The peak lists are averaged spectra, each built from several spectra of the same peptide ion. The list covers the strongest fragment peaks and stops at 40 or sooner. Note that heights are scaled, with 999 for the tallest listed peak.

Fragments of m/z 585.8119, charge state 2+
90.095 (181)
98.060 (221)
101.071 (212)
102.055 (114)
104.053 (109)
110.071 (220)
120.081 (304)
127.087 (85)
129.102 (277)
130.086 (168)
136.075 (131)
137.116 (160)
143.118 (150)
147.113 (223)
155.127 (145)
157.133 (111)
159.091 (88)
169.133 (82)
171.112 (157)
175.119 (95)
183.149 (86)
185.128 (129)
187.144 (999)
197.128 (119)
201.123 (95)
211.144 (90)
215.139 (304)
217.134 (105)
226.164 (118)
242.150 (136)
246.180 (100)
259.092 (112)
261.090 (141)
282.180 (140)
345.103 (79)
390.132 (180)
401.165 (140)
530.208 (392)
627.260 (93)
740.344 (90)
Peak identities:
* 155.127 = y1
* 226.164 = y2
* 215.139 = b2
* 137.116 = y1-H2O
* 197.128 = b2-H2O
* 187.144 = a2
* 390.132 = int MEE
* 102.055 = imm(E)
* 104.053 = imm(M)
Call: TLELMEEVAK(+8.01)
Confidence: 90%
Other contenders: none in contention
PTMs: a heavy SILAC label on K10
Molecular formula: C44[13C]6H87N9[15N]2O18S
Calculated mass: 1169.6093 Da
Explained intensity: 33%
Backbone bonds with an ion: 3 of 9
Taxon: Escherichia coli
Order not fixed by the main ion series: T1-L2, E3-V8

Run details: Organism of origin: Escherichia coli. MS2 fragmentation method: HCD.